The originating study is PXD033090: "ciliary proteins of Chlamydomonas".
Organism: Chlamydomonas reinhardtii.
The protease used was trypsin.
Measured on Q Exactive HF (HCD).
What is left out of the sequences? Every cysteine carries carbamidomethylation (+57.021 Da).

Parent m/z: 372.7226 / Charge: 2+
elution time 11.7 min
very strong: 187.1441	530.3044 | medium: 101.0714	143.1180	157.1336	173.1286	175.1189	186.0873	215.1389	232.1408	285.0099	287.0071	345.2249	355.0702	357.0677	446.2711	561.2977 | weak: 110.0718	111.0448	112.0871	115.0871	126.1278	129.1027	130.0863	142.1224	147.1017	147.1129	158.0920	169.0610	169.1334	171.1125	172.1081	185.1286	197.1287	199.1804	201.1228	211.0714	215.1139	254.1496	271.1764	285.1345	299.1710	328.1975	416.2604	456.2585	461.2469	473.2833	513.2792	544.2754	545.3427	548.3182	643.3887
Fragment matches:
- 175.1189: y1
- 232.1408: y2
- 345.2249: y3
- 473.2833: y4
- 530.3044: y5
- 643.3887: y6
- 215.1389: b2
- 158.0920: y1-NH3
- 215.1139: y2-NH3
- 328.1975: y3-NH3
- 456.2585: y4-NH3
- 513.2792: y5-NH3
- 197.1287: b2-H2O
- 254.1496: b3-H2O
- 187.1441: a2
- 143.1180: internal-LG-CO
- 171.1125: internal-LG
- 186.0873: internal-GQ
- 299.1710: internal-LGQ
- 101.0714: imm. Q
- 112.0871: imm. R-NH3
Interpretation: TLGQIGR, 99%
Modifications: none
Calculated mass: 743.4290 Da
Intensity explained: 71%
Neutral mass: 743.431 Da
Cleavage: one end was not made by the enzyme
Order taken from the database: none